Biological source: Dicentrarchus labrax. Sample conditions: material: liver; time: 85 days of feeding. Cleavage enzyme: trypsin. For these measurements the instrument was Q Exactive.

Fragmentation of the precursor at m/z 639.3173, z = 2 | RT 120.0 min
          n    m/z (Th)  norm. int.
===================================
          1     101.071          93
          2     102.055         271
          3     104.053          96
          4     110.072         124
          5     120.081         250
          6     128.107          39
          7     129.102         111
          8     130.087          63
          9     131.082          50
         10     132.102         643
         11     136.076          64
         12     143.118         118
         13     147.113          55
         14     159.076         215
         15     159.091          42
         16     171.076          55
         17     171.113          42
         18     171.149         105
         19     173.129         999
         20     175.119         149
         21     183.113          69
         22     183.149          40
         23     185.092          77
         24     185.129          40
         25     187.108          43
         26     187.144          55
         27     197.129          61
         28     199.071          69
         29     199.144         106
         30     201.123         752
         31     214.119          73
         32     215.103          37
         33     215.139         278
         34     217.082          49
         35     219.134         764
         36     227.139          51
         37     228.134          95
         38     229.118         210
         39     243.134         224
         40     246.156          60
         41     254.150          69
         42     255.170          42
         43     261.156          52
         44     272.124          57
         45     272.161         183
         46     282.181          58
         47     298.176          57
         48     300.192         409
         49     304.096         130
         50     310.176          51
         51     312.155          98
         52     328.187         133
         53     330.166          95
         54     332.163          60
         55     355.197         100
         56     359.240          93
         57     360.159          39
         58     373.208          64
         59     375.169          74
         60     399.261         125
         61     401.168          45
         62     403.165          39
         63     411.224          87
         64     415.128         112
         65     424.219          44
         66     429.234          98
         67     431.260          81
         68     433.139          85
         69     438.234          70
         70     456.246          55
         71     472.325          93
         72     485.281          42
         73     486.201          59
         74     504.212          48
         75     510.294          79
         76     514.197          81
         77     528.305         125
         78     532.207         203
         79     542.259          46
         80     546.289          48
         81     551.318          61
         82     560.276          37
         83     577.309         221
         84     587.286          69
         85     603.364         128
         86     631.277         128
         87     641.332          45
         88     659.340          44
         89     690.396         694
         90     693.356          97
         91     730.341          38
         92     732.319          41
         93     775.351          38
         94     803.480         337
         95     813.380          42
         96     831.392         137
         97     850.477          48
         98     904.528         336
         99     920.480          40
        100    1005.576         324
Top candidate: TVVVEMGDVESL [almost certain]
Modified residues: none
Calculated mass: 1276.6221 Da
Mass error: -1.6 ppm
Matched intensity: 42%
Cleavages seen: 8 of 11
Protein: Aldehyde dehydrogenase 9 family, member A1a, tandem duplicate 2 (LOC127350611, A0A8P4JYZ5)
Position in protein: 534-545
Species: Dicentrarchus labrax
Measured neutral mass: 1276.620 Da
Termini: one end was not made by the enzyme
Residues whose order the peaks leave open: T1-V2, G7-D8, V9-E10
Annotation:
| m/z | ion |
|---|---|
| 102.06 | imm. E |
| 104.05 | imm. M |
| 132.10 | y1 |
| 173.13 | a2 |
| 183.11 | b2-H2O |
| 201.12 | b2 |
| 219.13 | y2 |
| 272.12 | int(GDV) |
| 282.18 | b3-H2O |
| 300.19 | b3 |
| 304.10 | int(MGD) |
| 310.18 | int(VVE-H2O) |
| 328.19 | int(VVE) |
| 330.17 | y3-H2O |
| 360.16 | int(VEM) |
| 399.26 | b4 |
| 401.17 | int(GDVE) |
| 403.17 | int(MGDV) |
| 429.23 | y4-H2O |
| 433.14 | int(EMGD) |
| 510.29 | b5-H2O |
| 528.31 | b5 |
| 641.33 | b6-H2O |
| 659.34 | b6 |
| 732.32 | y7-H2O |
| 813.38 | b8-H2O |
| 831.39 | b8 |